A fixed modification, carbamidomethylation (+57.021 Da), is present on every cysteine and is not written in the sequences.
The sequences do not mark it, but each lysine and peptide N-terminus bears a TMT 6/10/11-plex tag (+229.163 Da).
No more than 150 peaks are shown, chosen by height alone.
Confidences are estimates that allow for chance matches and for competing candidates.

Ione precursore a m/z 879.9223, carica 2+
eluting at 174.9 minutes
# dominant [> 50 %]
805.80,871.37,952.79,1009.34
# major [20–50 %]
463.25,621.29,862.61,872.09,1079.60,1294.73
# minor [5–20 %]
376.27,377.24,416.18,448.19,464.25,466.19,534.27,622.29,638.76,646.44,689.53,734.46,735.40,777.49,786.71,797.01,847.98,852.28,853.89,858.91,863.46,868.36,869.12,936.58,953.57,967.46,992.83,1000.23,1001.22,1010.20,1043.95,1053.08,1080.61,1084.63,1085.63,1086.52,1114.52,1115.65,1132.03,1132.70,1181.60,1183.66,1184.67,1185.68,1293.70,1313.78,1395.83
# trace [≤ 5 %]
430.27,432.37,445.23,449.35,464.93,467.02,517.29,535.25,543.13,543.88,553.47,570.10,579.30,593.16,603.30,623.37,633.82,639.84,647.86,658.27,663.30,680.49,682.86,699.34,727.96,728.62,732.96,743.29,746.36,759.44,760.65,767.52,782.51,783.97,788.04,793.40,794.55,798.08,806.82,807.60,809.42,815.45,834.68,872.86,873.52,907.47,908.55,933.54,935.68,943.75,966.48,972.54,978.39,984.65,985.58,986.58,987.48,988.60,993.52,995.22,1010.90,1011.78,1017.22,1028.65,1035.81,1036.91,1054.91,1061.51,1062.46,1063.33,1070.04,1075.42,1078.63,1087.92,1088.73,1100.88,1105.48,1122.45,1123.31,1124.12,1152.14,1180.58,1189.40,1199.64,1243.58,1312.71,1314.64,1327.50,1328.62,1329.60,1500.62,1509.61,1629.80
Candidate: SVTEFNGDTITNTM (outside chance)
What each peak is:
mz,ion
466.19,y4
579.30,y5
852.28,y8
966.48,y9
416.18,b2
517.29,b3
646.44,b4
793.40,b5
907.47,b6
1079.60,b8
1180.58,b9
1293.70,b10
448.19,y4-H2O
1061.51,b8-H2O
1062.46,b8-NH3
871.37,precursor-H2O^2+
467.02,y4 iso1
1080.61,b8 iso1

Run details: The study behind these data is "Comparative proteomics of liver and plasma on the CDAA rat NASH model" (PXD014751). The sample comes from Rattus norvegicus. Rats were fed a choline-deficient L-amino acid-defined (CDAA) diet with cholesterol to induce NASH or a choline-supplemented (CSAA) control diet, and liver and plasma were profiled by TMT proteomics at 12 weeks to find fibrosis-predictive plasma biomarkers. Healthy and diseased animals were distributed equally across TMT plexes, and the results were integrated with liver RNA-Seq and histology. Sample conditions: strain: Han Wistar (RjHan:WI); time: 12 weeks on diet; diet: CDAA and CSAA animals mixed in one TMT plex. Digestion protease: trypsin. The measurements used Orbitrap Fusion Lumos as the mass spectrometer and CID for fragmentation. Low-resolution MS/MS; allow 0.5 m/z on fragment masses.